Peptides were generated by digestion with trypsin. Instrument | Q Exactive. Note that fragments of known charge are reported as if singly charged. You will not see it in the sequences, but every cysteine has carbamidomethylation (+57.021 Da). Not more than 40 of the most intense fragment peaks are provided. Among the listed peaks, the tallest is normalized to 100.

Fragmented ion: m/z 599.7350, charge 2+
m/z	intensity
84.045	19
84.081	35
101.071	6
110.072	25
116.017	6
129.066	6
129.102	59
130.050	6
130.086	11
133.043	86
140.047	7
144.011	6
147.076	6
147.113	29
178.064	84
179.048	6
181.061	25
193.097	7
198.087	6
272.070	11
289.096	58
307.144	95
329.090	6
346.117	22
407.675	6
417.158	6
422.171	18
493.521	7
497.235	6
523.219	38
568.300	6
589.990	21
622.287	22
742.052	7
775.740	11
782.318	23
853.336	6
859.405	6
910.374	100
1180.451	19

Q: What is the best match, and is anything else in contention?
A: CQGACVTDCK 0.99

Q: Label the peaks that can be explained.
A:
m/z 147.11: y1 +K
m/z 307.14: y2 +C
m/z 422.17: y3 +D
m/z 523.22: y4 +T
m/z 622.29: y5 +V
m/z 782.32: y6 +C
m/z 910.37: y8 +GA
m/z 289.10: b2 +CQ
m/z 346.12: b3 +G
m/z 417.16: b4 +A
m/z 129.10: y1-H2O
m/z 130.09: y1-NH3
m/z 272.07: b2-NH3
m/z 329.09: b3-NH3
m/z 133.04: a1
m/z 129.07: internal-GA
m/z 84.05: imm(Q-NH3)
m/z 84.08: imm(K-NH3)
m/z 101.07: imm(Q)

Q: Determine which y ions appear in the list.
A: y1, y2, y3, y4, y5, y6 and y8.

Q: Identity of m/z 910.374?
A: m/z 910.374 is identified as y8, representing the last 8 residues (GACVTDCK), charge 1+.